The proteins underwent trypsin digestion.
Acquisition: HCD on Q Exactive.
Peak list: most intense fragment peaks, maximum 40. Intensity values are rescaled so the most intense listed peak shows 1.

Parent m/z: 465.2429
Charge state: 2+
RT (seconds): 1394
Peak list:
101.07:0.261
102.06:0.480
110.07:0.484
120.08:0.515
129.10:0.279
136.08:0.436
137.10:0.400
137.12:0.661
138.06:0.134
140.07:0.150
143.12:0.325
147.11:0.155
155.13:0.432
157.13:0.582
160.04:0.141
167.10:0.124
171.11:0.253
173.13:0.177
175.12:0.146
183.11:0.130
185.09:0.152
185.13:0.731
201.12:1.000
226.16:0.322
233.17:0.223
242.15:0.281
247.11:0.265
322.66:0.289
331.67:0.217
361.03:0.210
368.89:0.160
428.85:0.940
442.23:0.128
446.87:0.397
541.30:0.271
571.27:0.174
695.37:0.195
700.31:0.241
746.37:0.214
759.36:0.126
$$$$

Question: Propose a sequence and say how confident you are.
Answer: VAAM(ox)LQDR(+10) (confidence 0.98)

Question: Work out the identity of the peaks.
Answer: 185.13 = y1; 541.30 = y4; 759.36 = y6; 171.11 = b2; 242.15 = b3; 695.37 = y6-CH4SO; 143.12 = a2; 101.07 = imm. Q

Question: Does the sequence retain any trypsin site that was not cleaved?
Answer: Zero missed sites.

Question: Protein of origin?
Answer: 17-beta-hydroxysteroid dehydrogenase type 2 (HSD17B2, P37059, Homo sapiens), residues 152 to 159.